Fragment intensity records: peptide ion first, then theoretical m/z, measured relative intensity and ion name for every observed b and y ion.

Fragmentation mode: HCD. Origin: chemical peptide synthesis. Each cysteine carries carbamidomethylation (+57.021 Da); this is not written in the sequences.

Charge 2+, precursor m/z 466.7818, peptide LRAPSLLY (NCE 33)
182.0812  44 = y1,
270.1924  3 = b2,
295.1652  9 = y2,
319.7029  2 = b6 2+,
341.2296  4 = b3,
525.3143  19 = b5,
638.3984  100 = b6,
751.4825  40 = b7

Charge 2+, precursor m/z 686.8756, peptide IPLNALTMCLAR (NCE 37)
175.1190  32 = y1,
211.1441  54 = b2,
246.1561  6 = y2,
324.2282  2 = b3,
359.2401  2 = y3,
438.2711  7 = b4,
509.3082  7 = b5,
519.2708  8 = y4,
650.3113  17 = y5,
751.3589  61 = y6,
864.4430  56 = y7,
935.4801  44 = y8,
1049.5231  100 = y9,
1162.6071  50 = y10,
1259.6599  19 = y11

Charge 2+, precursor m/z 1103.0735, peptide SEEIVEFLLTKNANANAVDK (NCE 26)
262.1397  64 = y2,
346.1245  58 = b3,
361.2082  33 = y3,
432.2453  31 = y4,
459.2086  42 = b4,
558.2770  31 = b5,
617.3253  24 = y6,
687.3196  35 = b6,
731.3682  24 = y7,
759.9174  31 = y14 2+,
834.3880  56 = b7,
873.9729  33 = y16 2+,
916.4483  100 = y9,
930.5149  25 = y17 2+,
947.4720  61 = b8,
995.0362  23 = y18 2+,
1030.0208  26 = b19 2+,
1044.5432  46 = y10,
1145.5909  94 = y11,
1258.6750  79 = y12,
1371.7590  54 = y13,
1518.8275  42 = y14,
1647.8701  36 = y15

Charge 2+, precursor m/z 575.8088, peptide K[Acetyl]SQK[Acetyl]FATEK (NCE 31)
147.1128  27 = y1,
258.1448  25 = b2,
276.1554  14 = y2,
298.1579  45 = y5 2+,
377.2031  20 = y3,
386.2034  17 = b3,
438.2347  3 = b7 2+,
448.2402  23 = y4,
490.7560  7 = y8 2+,
556.3090  6 = b4,
595.3086  33 = y5,
703.3774  8 = b5,
765.4141  36 = y6,
774.4145  7 = b6,
875.4622  7 = b7,
893.4727  17 = y7,
980.5048  100 = y8,
1004.5048  8 = b8

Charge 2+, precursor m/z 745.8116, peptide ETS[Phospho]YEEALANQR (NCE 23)
175.1190  7 = y1,
231.0975  6 = b2,
303.1775  13 = y2,
398.0959  5 = b3,
417.2205  43 = y3,
488.2576  100 = y4,
547.2673  2 = y9 2+,
601.3416  56 = y5,
630.7665  2 = y10 2+,
672.3787  53 = y6,
690.2018  6 = b5,
801.4213  57 = y7,
819.2444  4 = b6,
890.2816  7 = b7,
930.4639  41 = y8,
1003.3656  5 = b8,
1074.4027  3 = b9,
1093.5272  10 = y9,
1260.5256  8 = y10

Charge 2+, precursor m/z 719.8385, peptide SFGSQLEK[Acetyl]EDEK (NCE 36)
147.1128  21 = y1,
235.1077  82 = b2,
276.1554  43 = y2,
292.1292  43 = b3,
379.1612  8 = b4,
391.1823  45 = y3,
507.2198  4 = b5,
520.2249  51 = y4,
620.3038  2 = b6,
690.3304  100 = y5,
819.3730  91 = y6,
932.4571  91 = y7,
1060.5157  16 = y8,
1147.5477  19 = y9,
1204.5692  70 = y10

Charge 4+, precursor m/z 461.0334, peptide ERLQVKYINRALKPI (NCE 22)
132.1019  11 = y1,
229.1547  59 = y2,
264.1505  5 = b4 2+,
357.2496  4 = y3,
363.2256  5 = y9 3+,
377.7321  3 = b6 2+,
405.9239  12 = y10 3+,
406.2610  9 = y7 2+,
438.9467  3 = y11 3+,
457.9334  3 = b11 3+,
459.2638  7 = b7 2+,
462.8031  9 = y8 2+,
519.3276  4 = y13 3+,
527.2936  18 = b4,
538.3264  100 = b13 3+,
541.3708  3 = y5,
544.3348  66 = y9 2+,
570.6773  6 = b14 3+,
608.3823  16 = y10 2+,
626.3621  26 = b5,
657.9164  4 = y11 2+,
742.9384  5 = b12 2+,
754.4570  4 = b6,
806.9859  9 = b13 2+

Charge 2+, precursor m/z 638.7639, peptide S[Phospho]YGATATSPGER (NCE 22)
175.1190  2 = y1,
331.0690  17 = b2,
388.0904  31 = b3,
409.7038  2 = y8 2+,
458.2358  40 = y4,
459.1275  19 = b4,
473.7331  5 = y10 2+,
545.2678  45 = y5,
555.2647  2 = y11 2+,
560.1752  10 = b5,
631.2123  1 = b6,
646.3155  72 = y6,
717.3526  73 = y7,
732.2600  2 = b7,
818.4003  100 = y8,
889.4374  36 = y9,
946.4589  33 = y10,
1109.5222  1 = y11

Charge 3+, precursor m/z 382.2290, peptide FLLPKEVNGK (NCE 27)
147.1128  8 = y1,
204.1343  4 = y2,
261.1598  14 = b2,
318.1772  5 = y3,
337.6952  7 = y6 2+,
386.2216  100 = y7 2+,
417.2456  6 = y4,
442.7636  30 = y8 2+,
499.3057  6 = y9 2+,
546.2882  19 = y5,
674.3832  16 = y6,
771.4359  28 = y7

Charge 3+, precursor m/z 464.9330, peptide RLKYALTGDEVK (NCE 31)
147.1128  40 = y1,
246.1812  46 = y2,
270.1924  9 = b2,
281.1790  13 = b4 2+,
316.6976  25 = b5 2+,
324.6636  9 = y6 2+,
373.2396  17 = b6 2+,
375.2238  10 = y3,
381.2056  3 = y7 2+,
398.2874  28 = b3,
423.7634  4 = b7 2+,
452.2742  3 = b8 2+,
490.2508  8 = y4,
509.7876  32 = b9 2+,
547.2722  52 = y5,
561.3508  15 = b4,
574.3090  25 = b10 2+,
623.8431  4 = b11 2+,
632.3879  28 = b5,
648.3199  100 = y6,
745.4719  9 = b6,
761.4039  27 = y7,
832.4411  11 = y8,
995.5044  2 = y9,
1018.5680  3 = b9,
1147.6106  4 = b10

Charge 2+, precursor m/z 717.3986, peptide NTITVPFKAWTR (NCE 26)
175.1190  2 = y1,
216.0979  16 = b2,
329.1819  9 = b3,
430.2296  14 = b4,
453.2532  7 = y7 2+,
462.2459  2 = y3,
502.7874  2 = y8 2+,
529.2980  2 = b5,
533.2831  4 = y4,
553.3113  6 = y9 2+,
609.8533  19 = y10 2+,
660.3771  6 = y11 2+,
661.3780  2 = y5,
808.4464  2 = y6,
905.4992  100 = y7,
1004.5676  12 = y8,
1105.6152  31 = y9,
1218.6993  6 = y10

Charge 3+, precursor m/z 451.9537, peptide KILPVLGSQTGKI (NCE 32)
132.1019  12 = y1,
209.6366  1 = y4 2+,
226.6652  2 = b4 2+,
242.1863  4 = b2,
260.1969  17 = y2,
273.6659  4 = y5 2+,
317.1819  3 = y6 2+,
317.2183  25 = y3,
332.7415  3 = b6 2+,
345.6927  1 = y7 2+,
355.2704  57 = b3,
361.2522  2 = b7 2+,
402.2347  3 = y8 2+,
418.2660  37 = y4,
452.3231  40 = b4,
500.2953  3 = y10 2+,
546.3246  8 = y5,
551.3915  100 = b5,
633.3566  12 = y6,
664.4756  7 = b6,
690.3781  50 = y7,
721.4971  5 = b7,
803.4622  14 = y8